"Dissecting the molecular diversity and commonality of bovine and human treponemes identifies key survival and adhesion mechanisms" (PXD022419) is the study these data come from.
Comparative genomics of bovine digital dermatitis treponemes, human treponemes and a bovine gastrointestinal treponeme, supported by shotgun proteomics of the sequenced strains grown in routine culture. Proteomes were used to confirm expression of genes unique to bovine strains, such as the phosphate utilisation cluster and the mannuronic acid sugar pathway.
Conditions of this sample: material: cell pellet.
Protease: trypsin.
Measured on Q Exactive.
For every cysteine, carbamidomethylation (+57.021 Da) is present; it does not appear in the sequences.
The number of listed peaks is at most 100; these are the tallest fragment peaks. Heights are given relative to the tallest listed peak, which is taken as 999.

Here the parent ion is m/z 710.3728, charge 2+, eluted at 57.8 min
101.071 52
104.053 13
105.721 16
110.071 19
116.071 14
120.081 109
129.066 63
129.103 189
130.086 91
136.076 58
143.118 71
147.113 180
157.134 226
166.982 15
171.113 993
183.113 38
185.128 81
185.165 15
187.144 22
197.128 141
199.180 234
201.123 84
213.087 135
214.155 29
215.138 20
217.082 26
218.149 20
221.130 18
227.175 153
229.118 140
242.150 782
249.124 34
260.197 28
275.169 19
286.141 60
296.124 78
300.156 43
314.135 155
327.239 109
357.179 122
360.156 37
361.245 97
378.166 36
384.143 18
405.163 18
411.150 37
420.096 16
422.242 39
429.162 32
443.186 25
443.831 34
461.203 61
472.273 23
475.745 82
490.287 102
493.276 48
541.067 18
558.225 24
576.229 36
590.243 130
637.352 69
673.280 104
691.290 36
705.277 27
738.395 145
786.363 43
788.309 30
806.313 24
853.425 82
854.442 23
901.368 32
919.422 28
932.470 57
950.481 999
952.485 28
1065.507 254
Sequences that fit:
- IGAIDPDTFETLK 99%
Mods: none
Calculated mass: 1418.7293 Da
Intensity explained: 81%
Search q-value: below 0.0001
Protein match: ATPase (FUT82_06440, A0A0B7GUZ4)
Residues: 140-152
Observed mass: 1418.731 Da
Order taken from the database: I1-G2
Assigned peaks: 147.113 is y(1); 260.197 is y(2); 361.245 is y(3); 490.287 is y(4); 637.352 is y(5); 738.395 is y(6); 853.425 is y(7); 950.481 is y(8); 475.745 is y(8)(2+); 1065.507 is y(9); 171.113 is b(2); 242.150 is b(3); 129.103 is y(1)-18; 130.086 is y(1)-17; 472.273 is y(4)-18; 932.470 is y(8)-18; 143.118 is a(2); 214.155 is a(3); 101.071 is internal-GA-28; 129.066 is internal-GA; 157.134 is internal-AI-28; 185.128 is internal-AI; 187.144 is internal-TL-28; 197.128 is internal-TL-18; 201.123 is internal-ID-28; 213.087 is internal-DP; 215.138 is internal-TL; 217.082 is internal-DT; 221.130 is internal-TF-28; 229.118 is internal-ID; 249.124 is internal-TF; 296.124 is internal-PDT-18; 300.156 is internal-AID; 314.135 is internal-PDT; 357.179 is internal-GAID; 360.156 is internal-TFE-18; 378.166 is internal-TFE; 429.162 is internal-DPDT; 461.203 is internal-PDTF; 590.243 is internal-PDTFE; 691.290 is internal-PDTFET; 120.081 is immonium F